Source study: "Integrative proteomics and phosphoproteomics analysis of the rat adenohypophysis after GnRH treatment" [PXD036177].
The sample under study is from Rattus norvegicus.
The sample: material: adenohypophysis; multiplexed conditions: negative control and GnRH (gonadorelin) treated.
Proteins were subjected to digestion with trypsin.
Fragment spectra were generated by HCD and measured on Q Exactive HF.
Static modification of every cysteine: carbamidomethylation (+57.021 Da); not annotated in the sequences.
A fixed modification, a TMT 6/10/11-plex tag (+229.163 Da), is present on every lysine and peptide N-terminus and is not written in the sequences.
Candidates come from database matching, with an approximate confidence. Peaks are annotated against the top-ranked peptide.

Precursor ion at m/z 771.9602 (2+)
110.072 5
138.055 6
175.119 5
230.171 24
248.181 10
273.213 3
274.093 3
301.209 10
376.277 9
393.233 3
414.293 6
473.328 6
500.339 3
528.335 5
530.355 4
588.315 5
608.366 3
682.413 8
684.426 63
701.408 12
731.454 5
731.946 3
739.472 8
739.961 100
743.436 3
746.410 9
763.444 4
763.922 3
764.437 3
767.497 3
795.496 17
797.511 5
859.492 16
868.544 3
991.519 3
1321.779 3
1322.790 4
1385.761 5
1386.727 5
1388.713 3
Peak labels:
230.171 intact tag
273.213 a1
301.209 b1
376.277 y1
414.293 b2
473.328 y2
500.339 a3
528.335 b3
530.355 y3
682.413 b5-CH4SO
684.426 y5
739.961 prec-CH4SO++
746.410 b5
763.444 prec-NH3++
795.496 b6-CH4SO
797.511 y6
859.492 b6
868.544 y7
Likeliest peptide: ALNM[Oxidation]AIPGGPK - near certain, 99%
PTMs: oxidation on M4
Molecular formula: C63[13C]8H121N15[15N]2O18S
Calculated monoisotopic mass: 1541.9005 Da
Error: +3.4 ppm
Bond coverage: 9 of 10
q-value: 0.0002
Taxon: Rattus norvegicus
Order not fixed by the main ion series: P7-G8